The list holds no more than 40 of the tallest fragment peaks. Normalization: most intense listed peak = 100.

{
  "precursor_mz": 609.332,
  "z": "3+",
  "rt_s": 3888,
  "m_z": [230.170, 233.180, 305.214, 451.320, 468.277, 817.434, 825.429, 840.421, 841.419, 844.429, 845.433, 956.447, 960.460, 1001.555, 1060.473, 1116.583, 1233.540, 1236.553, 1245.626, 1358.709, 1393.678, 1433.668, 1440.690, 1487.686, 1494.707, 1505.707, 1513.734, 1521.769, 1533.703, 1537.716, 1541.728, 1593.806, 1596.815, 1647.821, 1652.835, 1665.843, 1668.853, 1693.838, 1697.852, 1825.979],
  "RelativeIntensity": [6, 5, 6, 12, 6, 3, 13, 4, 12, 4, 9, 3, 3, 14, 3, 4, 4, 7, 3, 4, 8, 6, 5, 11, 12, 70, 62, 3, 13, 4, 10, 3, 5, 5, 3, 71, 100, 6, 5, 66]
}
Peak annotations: y1 451.320 | y5 817.434 | y7 1001.555 | y8 1116.583 | y9 1245.626 | y10 1358.709 | b1 468.277 | b4 825.429 | parent 1825.979 | tag ion 305.214
Best match: (+304.21)-YIEDAIGESAK(+304.21) plus a sodium ion in place of a proton (+21.982 Da), site not determined (toss-up)

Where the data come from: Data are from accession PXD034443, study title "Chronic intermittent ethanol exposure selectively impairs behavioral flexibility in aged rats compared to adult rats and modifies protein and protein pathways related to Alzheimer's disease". organism=Rattus norvegicus. Recorded for this sample: material: hippocampus; time: aged (70 weeks old at start); tmt mix: ethanol gavage and water gavage rats; fraction: 20. Protease: trypsin. Note that the instrument was Q Exactive HF.